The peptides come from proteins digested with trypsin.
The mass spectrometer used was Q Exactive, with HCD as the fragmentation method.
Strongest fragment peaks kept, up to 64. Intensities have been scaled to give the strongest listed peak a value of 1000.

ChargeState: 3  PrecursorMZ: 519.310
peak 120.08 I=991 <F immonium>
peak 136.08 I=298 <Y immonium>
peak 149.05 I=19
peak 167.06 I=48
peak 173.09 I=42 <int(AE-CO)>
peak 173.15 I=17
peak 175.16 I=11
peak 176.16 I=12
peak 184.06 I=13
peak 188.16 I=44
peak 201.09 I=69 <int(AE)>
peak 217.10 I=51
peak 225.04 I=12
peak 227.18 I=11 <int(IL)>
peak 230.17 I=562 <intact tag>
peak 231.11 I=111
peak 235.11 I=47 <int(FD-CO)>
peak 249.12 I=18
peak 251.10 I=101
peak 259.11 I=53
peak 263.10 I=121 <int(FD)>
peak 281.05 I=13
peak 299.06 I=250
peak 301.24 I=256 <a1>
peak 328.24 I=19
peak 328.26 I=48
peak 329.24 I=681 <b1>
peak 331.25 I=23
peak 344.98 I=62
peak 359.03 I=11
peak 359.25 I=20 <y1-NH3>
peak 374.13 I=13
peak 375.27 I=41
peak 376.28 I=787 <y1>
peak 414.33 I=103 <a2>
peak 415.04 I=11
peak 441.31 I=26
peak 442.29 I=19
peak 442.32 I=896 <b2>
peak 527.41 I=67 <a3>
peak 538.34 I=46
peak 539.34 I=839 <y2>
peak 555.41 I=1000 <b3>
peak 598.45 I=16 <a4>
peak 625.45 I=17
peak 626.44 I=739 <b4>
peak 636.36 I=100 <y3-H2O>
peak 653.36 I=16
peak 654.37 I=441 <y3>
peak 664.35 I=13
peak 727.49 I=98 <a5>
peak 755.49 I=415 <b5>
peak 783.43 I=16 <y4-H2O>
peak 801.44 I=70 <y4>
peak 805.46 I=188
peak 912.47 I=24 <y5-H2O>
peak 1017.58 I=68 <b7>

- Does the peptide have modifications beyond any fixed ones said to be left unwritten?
  Yes, as follows: a TMT 6/10/11-plex tag on the N-terminus and a TMT 6/10/11-plex tag on K9.

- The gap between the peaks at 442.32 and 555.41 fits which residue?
  A residue mass of 113.08, that of leucine or isoleucine (L/I), matches the observed gap of 113.09.

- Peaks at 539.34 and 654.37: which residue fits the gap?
  The gap comes to 115.03. The residue that fits is aspartate (D), residue mass 115.03.

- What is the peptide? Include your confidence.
  [TMT6plex]-VILAEFDYK[TMT6plex], 99%